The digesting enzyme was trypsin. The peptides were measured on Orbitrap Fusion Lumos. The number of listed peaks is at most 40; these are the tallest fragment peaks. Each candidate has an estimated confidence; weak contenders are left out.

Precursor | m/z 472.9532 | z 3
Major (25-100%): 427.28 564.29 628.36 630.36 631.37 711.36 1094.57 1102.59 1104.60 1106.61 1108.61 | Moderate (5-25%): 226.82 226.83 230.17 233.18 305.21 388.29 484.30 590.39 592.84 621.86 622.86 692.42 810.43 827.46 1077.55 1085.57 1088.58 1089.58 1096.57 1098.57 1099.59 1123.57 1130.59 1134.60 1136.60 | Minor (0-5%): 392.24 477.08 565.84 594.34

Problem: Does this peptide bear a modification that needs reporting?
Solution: Yes. Modification list: a TMTpro tag on the N-terminus and a TMTpro tag on K6.

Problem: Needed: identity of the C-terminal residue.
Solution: Arginine [R].

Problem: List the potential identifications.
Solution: {"[TMTpro]-SGDFVK[TMTpro]R": "95%"}

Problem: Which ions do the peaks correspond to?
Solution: 305.21 is tag ion, 392.24 is b1, 427.28 is y4²⁺, 564.29 is b3, 590.39 is y2-NH3, 621.86 is b6²⁺, 711.36 is b4, 810.43 is b5

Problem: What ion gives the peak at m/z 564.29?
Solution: The peak at m/z 564.29 is the ion b3, which here means the first 3 residues (SGD), charge 1+.

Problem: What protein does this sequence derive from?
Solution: Dihydrolipoyllysine-residue succinyltransferase component of 2-oxoglutarate dehydrogenase complex (sucB, Q6MJP1), residues 26 to 32.

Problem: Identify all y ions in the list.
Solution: y4.